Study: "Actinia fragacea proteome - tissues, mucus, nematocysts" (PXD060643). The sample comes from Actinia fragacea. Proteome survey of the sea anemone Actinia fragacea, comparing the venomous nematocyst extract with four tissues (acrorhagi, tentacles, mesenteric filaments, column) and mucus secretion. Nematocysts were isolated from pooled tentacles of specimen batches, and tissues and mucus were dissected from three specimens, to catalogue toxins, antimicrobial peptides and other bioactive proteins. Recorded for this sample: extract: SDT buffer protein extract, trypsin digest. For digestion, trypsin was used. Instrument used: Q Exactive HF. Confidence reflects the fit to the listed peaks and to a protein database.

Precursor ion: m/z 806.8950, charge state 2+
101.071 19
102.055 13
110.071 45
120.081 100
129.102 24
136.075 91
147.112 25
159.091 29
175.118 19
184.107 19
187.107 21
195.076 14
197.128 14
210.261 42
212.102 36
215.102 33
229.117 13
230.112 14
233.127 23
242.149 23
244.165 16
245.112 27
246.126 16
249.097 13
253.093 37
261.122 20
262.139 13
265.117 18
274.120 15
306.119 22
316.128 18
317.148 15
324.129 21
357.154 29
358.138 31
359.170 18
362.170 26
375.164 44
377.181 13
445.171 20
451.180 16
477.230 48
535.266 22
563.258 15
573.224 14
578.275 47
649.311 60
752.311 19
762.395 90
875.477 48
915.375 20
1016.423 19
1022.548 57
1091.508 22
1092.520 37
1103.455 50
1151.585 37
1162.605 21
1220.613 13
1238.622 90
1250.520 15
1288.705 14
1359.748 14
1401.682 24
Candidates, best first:
#1 NPYSEFILATGSADK, 0.99
Mods: none | Formula: C72H109N17O25 | Calculated mass: 1611.7781 Da | Precursor error: -1.6 ppm | Bonds covered: 11 of 14 | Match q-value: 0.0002 | From protein: Histone-binding protein RBBP7 (LOC116305312, A0A6P8IZ31) | Location: 285-299 | Observed mass: 1611.775 Da | Specificity: one end was not made by the enzyme
Interpreted peaks:
147.11 → y1
262.14 → y2
477.23 → y5
578.28 → y6
649.31 → y7
762.40 → y8
875.48 → y9
1022.55 → y10
1151.59 → y11
1238.62 → y12
1401.68 → y13
212.10 → b2
375.16 → b3
129.10 → y1-H2O
245.11 → y2-NH3
1220.61 → y12-H2O
195.08 → b2-NH3
357.15 → b3-H2O
358.14 → b3-NH3
445.17 → b4-NH3
573.22 → b5-H2O
184.11 → a2
230.11 → int. ATG
233.13 → int. PY-CO
261.12 → int. PY
102.06 → imm(E)
120.08 → imm(F)
136.08 → imm(Y)